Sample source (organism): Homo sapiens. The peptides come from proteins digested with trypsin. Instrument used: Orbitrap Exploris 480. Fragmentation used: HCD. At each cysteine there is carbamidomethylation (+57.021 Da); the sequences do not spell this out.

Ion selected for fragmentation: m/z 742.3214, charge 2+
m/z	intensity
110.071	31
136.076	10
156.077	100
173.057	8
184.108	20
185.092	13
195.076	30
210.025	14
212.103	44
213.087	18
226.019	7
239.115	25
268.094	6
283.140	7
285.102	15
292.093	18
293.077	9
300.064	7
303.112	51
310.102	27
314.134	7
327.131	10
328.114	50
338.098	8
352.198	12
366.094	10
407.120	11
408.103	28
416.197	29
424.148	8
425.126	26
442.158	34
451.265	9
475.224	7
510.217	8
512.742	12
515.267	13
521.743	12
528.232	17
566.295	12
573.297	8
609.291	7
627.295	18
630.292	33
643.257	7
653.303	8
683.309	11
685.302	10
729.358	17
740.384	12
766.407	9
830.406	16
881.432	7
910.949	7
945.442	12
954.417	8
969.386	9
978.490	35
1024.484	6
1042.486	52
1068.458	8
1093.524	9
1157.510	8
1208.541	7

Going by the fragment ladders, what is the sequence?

The precursor at m/z 742.3214 with charge 2+ has a neutral mass of 1482.628 Da.

y series from the C-terminal end, starting value H2O + H+ (19.018):
y1 156.077: +137.059 = H
y2 303.112: +147.035 = M(+15.99)
y3 416.197: +113.085 = L/I
y4 515.267: +99.070 = V
y5 630.292: +115.025 = D
y6 729.358: +99.066 = V
y7 830.406: +101.048 = T
y8 945.442: +115.036 = D
y9 1042.486: +97.044 = P
y10 1157.510: +115.024 = D
Difference between MH+ and the last y ion: 326.13 = possibly Y + Y

b series read N-terminus first; origin at a proton (1.007):
b2 212.103: +211.096 = a gap, perhaps N + P
b3 327.131: +115.028 = D
b4 442.158: +115.027 = D
b(n) 969.386: +527.228 = a gap of unknown composition
b(n) 1068.458: +99.072 = V
Remaining mass between the last b ion and MH+ - H2O: 397.17 = a gap of unknown composition

The steps fix <211.096>DDPDTVDVLM(ox)H, where a mass stands for residues that they leave open. I and L are not distinguished.

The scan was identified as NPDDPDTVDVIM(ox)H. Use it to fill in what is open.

211.096 = NP (calculated 211.096)
Calculated mass 1482.630 Da; observed 1482.628 Da.

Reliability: firm, 99%
Peak identities:
110.071: immonium H
156.077: y1
184.108: a2
185.092: int(PD-CO)
195.076: b2-NH3
212.103: b2
213.087: int(PD)
239.115: y2-CH4SO
285.102: y2-H2O
303.112: y2
310.102: b3-NH3
314.134: int(PDT)
327.131: b3
328.114: int(PDD)
352.198: y3-CH4SO
416.197: y3
424.148: b4-H2O
425.126: b4-NH3
442.158: b4
451.265: y4-CH4SO
475.224: int(DVIM(ox))
512.742: y9-H2O++
515.267: y4
521.743: y9++
528.232: int(PDTVD)
566.295: y5-CH4SO
627.295: int(PDTVDV)
630.292: y5
653.303: y12-CH4SO++
685.302: y12++
729.358: y6
766.407: y7-CH4SO
830.406: y7
881.432: y8-CH4SO
945.442: y8
969.386: b9
978.490: y9-CH4SO
1024.484: y9-H2O
1042.486: y9
1068.458: b10
1093.524: y10-CH4SO
1157.510: y10
1208.541: y11-CH4SO